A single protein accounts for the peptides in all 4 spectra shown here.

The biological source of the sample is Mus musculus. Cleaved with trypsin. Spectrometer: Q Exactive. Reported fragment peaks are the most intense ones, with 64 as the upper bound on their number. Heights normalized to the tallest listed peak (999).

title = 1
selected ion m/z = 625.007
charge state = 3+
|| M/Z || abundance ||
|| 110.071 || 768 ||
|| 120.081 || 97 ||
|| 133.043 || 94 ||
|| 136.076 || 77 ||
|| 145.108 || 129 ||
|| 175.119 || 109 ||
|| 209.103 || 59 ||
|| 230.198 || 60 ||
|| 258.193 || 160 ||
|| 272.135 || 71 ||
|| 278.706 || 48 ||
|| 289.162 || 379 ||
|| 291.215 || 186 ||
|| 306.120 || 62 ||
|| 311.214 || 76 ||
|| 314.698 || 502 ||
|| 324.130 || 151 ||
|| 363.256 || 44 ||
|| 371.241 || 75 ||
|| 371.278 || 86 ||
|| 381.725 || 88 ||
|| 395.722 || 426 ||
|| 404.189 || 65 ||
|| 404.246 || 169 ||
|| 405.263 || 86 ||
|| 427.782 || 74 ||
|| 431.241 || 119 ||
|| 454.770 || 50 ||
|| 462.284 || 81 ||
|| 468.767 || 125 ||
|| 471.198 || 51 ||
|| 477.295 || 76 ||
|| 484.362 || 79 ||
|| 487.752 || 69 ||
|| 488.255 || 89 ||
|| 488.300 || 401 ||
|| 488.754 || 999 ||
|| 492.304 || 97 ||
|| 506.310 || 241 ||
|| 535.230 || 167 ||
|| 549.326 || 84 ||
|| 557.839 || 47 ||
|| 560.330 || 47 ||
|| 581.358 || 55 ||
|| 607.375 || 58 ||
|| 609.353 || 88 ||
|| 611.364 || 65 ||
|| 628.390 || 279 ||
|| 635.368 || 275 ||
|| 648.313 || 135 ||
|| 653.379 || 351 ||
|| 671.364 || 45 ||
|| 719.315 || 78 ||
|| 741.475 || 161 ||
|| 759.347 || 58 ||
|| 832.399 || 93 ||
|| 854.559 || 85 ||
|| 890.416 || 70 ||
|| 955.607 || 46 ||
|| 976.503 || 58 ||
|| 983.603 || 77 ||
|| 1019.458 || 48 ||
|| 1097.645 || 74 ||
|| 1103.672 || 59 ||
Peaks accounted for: [(145.108, "tag ion"), (175.119, "y1"), (230.198, "a1"), (258.193, "b1"), (272.135, "y2-NH3"), (289.162, "y2"), (314.698, "b4^2+"), (371.241, "b5^2+"), (404.189, "y3"), (427.782, "b6^2+"), (492.304, "b7^2+"), (535.230, "y4"), (549.326, "b8^2+"), (611.364, "b4-NH3"), (628.390, "b4"), (648.313, "y5"), (741.475, "b5"), (759.347, "y6-NH3"), (854.559, "b6"), (890.416, "y7"), (955.607, "a7"), (983.603, "b7"), (1019.458, "y8"), (1097.645, "b8")]
Peptide: [iTRAQ4plex]-IRVDILENQLMDNR
Est. probability: 0.99

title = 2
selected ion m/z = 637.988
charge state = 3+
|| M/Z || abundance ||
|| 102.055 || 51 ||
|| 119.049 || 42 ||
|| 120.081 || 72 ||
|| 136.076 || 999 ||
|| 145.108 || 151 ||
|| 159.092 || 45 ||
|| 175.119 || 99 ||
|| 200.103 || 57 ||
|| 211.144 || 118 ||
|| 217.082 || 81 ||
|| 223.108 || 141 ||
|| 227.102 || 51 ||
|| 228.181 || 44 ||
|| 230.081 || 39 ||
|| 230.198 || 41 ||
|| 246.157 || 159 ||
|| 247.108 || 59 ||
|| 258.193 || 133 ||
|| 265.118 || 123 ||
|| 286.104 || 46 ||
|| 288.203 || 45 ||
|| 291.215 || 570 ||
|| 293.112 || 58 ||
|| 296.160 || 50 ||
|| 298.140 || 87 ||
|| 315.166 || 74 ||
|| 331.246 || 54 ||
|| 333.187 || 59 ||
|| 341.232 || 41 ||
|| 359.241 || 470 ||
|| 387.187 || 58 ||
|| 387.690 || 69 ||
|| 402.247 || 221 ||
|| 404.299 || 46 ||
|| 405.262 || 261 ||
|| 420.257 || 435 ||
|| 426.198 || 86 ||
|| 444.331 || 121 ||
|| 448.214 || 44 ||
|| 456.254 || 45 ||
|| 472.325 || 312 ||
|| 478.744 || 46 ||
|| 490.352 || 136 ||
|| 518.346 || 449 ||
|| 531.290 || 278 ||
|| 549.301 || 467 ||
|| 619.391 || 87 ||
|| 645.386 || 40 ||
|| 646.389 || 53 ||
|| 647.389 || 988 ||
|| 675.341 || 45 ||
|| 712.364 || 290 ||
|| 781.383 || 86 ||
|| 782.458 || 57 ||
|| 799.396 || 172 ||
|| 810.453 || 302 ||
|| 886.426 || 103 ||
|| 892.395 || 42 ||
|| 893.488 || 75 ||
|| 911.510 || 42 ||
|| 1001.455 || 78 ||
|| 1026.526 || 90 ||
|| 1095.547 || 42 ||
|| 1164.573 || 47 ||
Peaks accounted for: [(102.055, "imm E"), (120.081, "imm F"), (136.076, "imm Y"), (145.108, "tag ion"), (217.082, "int(TD)"), (230.198, "a1"), (247.108, "int(YT-H2O)"), (258.193, "b1"), (265.118, "int(YT)"), (291.215, "y1"), (293.112, "int(EY)"), (402.247, "y2-H2O"), (405.262, "b2"), (420.257, "y2"), (490.352, "a3"), (518.346, "b3"), (531.290, "y3-H2O"), (549.301, "y3"), (619.391, "a4"), (647.389, "b4"), (712.364, "y4"), (781.383, "y5-H2O"), (782.458, "a5"), (799.396, "y5"), (810.453, "b5"), (886.426, "y6"), (893.488, "b6-H2O"), (1001.455, "y7"), (1026.526, "b7"), (1095.547, "b8-H2O")]
Peptide: [iTRAQ4plex]-LFLEYTDSSYEEK[iTRAQ4plex]
Est. probability: 0.99

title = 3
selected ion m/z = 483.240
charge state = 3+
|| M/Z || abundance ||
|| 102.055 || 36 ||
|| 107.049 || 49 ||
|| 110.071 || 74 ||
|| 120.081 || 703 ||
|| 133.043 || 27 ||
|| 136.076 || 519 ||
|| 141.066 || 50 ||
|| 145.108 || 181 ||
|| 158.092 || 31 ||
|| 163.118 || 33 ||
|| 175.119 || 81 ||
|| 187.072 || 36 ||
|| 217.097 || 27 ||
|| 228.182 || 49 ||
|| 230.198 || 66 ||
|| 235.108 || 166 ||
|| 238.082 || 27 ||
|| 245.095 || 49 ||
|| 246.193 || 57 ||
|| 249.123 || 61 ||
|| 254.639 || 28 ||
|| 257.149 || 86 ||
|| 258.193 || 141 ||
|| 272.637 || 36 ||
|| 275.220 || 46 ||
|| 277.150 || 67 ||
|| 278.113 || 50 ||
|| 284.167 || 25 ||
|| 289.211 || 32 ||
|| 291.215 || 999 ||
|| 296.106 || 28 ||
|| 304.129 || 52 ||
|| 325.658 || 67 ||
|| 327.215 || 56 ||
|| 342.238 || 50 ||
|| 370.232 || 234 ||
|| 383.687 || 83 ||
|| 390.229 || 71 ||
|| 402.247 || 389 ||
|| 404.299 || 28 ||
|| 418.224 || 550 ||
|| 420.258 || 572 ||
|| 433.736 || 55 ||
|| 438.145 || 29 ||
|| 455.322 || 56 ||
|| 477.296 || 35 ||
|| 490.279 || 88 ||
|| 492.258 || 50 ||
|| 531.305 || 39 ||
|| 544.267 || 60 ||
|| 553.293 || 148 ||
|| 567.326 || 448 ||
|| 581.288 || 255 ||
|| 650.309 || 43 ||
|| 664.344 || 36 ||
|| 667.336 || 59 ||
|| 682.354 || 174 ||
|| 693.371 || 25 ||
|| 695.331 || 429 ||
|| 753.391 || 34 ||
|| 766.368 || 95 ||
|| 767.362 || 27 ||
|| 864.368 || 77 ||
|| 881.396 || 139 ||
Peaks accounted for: [(102.055, "imm E"), (120.081, "imm F"), (133.043, "imm C(cam)"), (136.076, "imm Y"), (145.108, "tag ion"), (187.072, "int(AD)"), (230.198, "a1"), (258.193, "b1"), (278.113, "int(YN)"), (284.167, "y3^2+"), (291.215, "y1"), (390.229, "a2"), (402.247, "y2-H2O"), (418.224, "b2"), (420.258, "y2"), (438.145, "int(C[Carbamidomethyl]YN)"), (553.293, "a3"), (567.326, "y3"), (581.288, "b3"), (664.344, "y4-H2O"), (667.336, "a4"), (682.354, "y4"), (695.331, "b4"), (753.391, "y5"), (766.368, "b5"), (864.368, "b6-NH3"), (881.396, "b6")]
Peptide: [iTRAQ4plex]-LC[Carbamidomethyl]YNADFEK[iTRAQ4plex]
Est. probability: 0.99

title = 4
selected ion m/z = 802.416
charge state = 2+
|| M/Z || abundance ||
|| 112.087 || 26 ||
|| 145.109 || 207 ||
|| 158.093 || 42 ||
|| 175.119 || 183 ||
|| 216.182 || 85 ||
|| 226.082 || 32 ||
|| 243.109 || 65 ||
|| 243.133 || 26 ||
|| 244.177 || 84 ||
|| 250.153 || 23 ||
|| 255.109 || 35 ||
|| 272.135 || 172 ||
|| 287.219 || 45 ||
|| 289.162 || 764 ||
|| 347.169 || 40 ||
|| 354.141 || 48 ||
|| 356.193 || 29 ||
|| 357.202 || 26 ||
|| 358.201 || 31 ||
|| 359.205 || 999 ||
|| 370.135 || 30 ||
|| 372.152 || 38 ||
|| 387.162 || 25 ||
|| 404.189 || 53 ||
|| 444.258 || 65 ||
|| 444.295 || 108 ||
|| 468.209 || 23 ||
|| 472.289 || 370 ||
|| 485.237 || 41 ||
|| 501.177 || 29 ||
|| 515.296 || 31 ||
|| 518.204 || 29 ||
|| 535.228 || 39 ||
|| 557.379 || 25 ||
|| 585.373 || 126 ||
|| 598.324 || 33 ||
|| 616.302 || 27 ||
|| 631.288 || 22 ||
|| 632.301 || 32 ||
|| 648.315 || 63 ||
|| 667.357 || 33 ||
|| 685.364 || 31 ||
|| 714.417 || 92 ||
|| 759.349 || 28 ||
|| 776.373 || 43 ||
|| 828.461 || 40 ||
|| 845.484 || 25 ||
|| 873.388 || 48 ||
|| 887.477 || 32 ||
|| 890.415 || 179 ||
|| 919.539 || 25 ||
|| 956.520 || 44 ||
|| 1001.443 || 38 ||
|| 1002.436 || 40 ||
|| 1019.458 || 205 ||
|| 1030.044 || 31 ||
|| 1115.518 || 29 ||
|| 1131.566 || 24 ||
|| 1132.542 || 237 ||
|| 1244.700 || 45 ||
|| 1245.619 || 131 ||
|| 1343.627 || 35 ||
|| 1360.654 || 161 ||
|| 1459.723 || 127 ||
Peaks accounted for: [(112.087, "imm R-NH3"), (145.109, "tag ion"), (158.093, "y1-NH3"), (175.119, "y1"), (216.182, "a1"), (243.109, "int(NQ)"), (243.133, "int(LE)"), (244.177, "b1"), (272.135, "y2-NH3"), (289.162, "y2"), (354.141, "int(ENQ-H2O)"), (356.193, "int(NQL)"), (359.205, "b2"), (372.152, "int(ENQ)"), (387.162, "y3-NH3"), (404.189, "y3"), (444.295, "a3"), (472.289, "b3"), (485.237, "int(LENQ)"), (518.204, "y4-NH3"), (535.228, "y4"), (557.379, "a4"), (585.373, "b4"), (631.288, "y5-NH3"), (648.315, "y5"), (714.417, "b5"), (759.349, "y6-NH3"), (776.373, "y6"), (828.461, "b6"), (873.388, "y7-NH3"), (890.415, "y7"), (956.520, "b7"), (1001.443, "y8-H2O"), (1002.436, "y8-NH3"), (1019.458, "y8"), (1115.518, "y9-NH3"), (1132.542, "y9"), (1245.619, "y10"), (1343.627, "y11-NH3"), (1360.654, "y11")]
Peptide: [iTRAQ4plex]-VDILENQLMDNR
Est. probability: 0.99

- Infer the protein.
  Glutathione S-transferase Mu 7 (Gstm7, Q80W21).

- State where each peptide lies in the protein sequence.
  LFLEYTDSSYEEK (19-31), IRVDILENQLMDNR (95-108), VDILENQLMDNR (97-108), LCYNADFEK (114-122).

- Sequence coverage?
  The coverage comes to 36 of 218 residues, or 17%.